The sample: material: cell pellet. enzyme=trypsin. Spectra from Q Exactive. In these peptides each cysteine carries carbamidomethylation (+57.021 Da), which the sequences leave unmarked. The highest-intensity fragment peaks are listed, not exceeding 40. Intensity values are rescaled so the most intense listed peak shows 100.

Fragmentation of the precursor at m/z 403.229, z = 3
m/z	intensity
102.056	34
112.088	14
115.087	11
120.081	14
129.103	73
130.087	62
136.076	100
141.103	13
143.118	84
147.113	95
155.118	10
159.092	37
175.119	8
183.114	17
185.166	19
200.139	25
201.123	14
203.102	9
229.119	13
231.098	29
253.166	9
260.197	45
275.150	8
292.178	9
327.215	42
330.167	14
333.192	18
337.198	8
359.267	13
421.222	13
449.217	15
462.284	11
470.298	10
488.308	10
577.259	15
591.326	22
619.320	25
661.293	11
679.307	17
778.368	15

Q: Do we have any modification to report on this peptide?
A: Negative.

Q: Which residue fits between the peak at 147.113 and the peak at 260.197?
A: The separation is 113.084, consistent with leucine or isoleucine (L/I) at residue mass 113.084.

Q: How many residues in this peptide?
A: Its length is 10 residues.

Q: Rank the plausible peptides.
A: GIRYETEVIK
Estimated confidence: 0.99

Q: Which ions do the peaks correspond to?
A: 147.113 (y1 +K), 260.197 (y2 +I), 359.267 (y3 +V), 488.308 (y4 +E), 327.215 (b3 +GIR), 619.320 (b5 +YE), 129.103 (y1-H2O), 130.087 (y1-NH3), 470.298 (y4-H2O), 143.118 (a2), 591.326 (a5), 201.123 (EV-CO internal), 203.102 (ET-CO internal), 229.119 (EV internal), 231.098 (ET internal), 330.167 (TEV internal), 449.217 (RYE internal), 102.056 (immonium E), 112.088 (immonium R-NH3), 136.076 (immonium Y)

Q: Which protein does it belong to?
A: Large ribosomal subunit protein uL6 (rplF, A0AA87NUQ8, Treponema medium), residues 162 to 171.

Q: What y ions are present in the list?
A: y1, y2, y3 and y4.